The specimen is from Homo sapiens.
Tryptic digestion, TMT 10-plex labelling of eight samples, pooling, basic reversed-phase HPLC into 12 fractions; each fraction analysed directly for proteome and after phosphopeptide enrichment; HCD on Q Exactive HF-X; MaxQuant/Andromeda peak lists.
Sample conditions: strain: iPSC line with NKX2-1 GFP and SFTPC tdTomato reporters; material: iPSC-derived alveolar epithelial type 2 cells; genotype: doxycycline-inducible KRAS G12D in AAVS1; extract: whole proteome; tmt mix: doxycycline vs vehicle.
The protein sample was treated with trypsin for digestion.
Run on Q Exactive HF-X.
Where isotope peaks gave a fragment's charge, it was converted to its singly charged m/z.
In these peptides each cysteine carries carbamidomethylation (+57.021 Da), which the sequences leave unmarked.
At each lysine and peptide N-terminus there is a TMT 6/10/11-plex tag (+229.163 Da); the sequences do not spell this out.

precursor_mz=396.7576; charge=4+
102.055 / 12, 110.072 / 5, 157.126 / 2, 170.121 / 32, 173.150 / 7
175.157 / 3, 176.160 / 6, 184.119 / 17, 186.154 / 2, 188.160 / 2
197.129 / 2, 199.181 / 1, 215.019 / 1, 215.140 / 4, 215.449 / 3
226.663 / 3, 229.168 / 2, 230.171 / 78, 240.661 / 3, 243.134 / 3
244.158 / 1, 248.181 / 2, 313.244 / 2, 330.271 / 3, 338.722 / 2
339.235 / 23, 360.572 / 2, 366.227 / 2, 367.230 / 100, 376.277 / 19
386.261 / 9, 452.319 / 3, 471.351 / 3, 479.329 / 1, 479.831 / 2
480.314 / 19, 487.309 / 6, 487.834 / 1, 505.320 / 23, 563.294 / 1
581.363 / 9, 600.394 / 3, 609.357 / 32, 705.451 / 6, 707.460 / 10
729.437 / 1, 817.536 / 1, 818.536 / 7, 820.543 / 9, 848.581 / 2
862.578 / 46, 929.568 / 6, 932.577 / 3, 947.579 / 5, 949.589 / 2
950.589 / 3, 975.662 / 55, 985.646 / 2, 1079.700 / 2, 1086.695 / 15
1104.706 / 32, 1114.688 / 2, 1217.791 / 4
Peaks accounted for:
  367.230 b1+
  230.171 intact tag
  975.662 y4+
  862.578 y3+
  1104.706 y5+
  609.357 b3+
  339.235 a1+
  505.320 y2+
  376.277 y1+
  480.314 b2+
  184.119 b1++
  1086.695 y5-H2O+
  102.055 immonium E
  581.363 a3+
  487.309 y2-H2O+
  110.072 immonium H
  1217.791 y6+
  215.140 int. LE-CO
  600.394 y6-H2O++
  243.134 int. LE
  240.661 b2++
  471.351 int. LK
  452.319 a2+
  1079.700 b5+
  360.572 b5+++
  244.158 y2-H2O++
  479.329 y4-H2O++
  729.437 int. ELKE
Sequences that fit:
1. HLELKEK: 98%
Modifications: only the fixed ones; Calculated monoisotopic mass: 1583.0015 Da; Error: -0.1 ppm; Bonds covered: 6 of 6; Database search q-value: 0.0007; Protein: N-alpha-acetyltransferase 10 (NAA10, P41227); Residues: 161-167; Observed mass: 1583.001 Da; Order not shown by the fragments: none